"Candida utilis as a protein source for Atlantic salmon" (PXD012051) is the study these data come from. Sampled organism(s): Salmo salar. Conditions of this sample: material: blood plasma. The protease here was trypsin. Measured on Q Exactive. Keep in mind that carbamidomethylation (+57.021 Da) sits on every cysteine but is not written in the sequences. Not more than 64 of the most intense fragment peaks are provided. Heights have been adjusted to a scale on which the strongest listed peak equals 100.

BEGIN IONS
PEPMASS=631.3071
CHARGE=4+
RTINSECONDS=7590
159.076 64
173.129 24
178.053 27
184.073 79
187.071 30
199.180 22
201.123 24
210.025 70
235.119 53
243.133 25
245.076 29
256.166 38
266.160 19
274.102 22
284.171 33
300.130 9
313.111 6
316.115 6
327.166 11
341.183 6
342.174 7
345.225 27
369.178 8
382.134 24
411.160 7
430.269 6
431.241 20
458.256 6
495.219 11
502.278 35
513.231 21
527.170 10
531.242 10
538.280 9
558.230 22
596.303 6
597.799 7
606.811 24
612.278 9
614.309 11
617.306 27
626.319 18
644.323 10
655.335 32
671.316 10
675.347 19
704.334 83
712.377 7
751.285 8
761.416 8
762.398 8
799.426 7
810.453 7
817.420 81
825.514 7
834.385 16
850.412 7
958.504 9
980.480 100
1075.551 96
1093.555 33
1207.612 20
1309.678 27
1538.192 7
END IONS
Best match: DASLSGILEDEANNLYISDAFHK 0.99
Modified residues: none
Error: +0.8 ppm
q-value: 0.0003
Stretches of unproven order: D1-A2, L4-G6, L8-N13, H22-K23
Assignments: [(284.17, "y2"), (431.24, "y3"), (502.28, "y4"), (617.31, "y5"), (704.33, "y6"), (817.42, "y7"), (980.48, "y8"), (1093.56, "y9"), (1207.61, "y10"), (187.07, "b2"), (274.10, "b3"), (531.24, "b6"), (644.32, "b7"), (266.16, "y2-H2O"), (243.13, "y4-NH3(2+)"), (1075.55, "y9-H2O"), (538.28, "y9-H2O(2+)"), (369.18, "b4-H2O"), (513.23, "b6-H2O"), (626.32, "b7-H2O"), (159.08, "a2"), (173.13, "internal-SL-CO"), (201.12, "internal-SL"), (245.08, "internal-ED"), (300.13, "internal-ANN"), (316.12, "internal-DEA")]